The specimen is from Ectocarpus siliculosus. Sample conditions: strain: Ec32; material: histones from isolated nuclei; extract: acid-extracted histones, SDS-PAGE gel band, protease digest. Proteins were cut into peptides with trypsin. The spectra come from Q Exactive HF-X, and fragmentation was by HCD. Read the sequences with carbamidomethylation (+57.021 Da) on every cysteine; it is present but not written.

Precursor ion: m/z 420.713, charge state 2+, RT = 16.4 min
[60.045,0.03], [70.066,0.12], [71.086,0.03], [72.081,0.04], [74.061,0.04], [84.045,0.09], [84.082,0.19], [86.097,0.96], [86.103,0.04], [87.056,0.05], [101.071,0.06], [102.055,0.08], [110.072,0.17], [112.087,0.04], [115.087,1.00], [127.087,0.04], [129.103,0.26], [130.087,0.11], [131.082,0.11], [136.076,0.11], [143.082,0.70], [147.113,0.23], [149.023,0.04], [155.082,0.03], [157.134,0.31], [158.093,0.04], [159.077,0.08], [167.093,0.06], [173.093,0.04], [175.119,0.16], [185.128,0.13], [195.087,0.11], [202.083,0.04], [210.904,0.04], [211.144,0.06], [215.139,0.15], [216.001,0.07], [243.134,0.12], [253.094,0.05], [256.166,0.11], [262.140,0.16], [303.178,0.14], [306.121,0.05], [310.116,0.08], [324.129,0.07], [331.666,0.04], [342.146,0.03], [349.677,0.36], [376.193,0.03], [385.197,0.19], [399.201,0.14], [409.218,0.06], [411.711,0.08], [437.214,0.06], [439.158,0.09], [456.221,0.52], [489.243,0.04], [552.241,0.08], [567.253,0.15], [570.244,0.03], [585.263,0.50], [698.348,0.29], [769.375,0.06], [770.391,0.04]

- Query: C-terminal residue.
  It is lysine (K).

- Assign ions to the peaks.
  147.113 = y1; 262.140 = y2; 399.201 = y3; 456.221 = y4; 585.263 = y5; 698.348 = y6; 349.677 = y6++; 385.197 = y7++; 143.082 = b2; 256.166 = b3; 129.103 = y1-H2O; 130.087 = y1-NH3; 567.253 = y5-H2O; 376.193 = y7-H2O++; 115.087 = a2; 411.711 = precursor-H2O++; 157.134 = int. AL-CO; 167.093 = int. GH-CO; 185.128 = int. AL; 195.087 = int. GH; 215.139 = int. LE-CO; 243.134 = int. LE; 253.094 = int. HD; 306.121 = int. EGH-H2O; 310.116 = int. GHD; 324.129 = int. EGH; 437.214 = int. LEGH; 439.158 = int. EGHD; 84.045 = Imm-E-H2O; 84.082 = Imm-K-NH3; 86.097 = Imm-L/I; 102.055 = Imm-E; 110.072 = Imm-H

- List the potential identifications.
  1. AALEGHDK | high, 99%

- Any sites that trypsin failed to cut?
  Zero missed sites.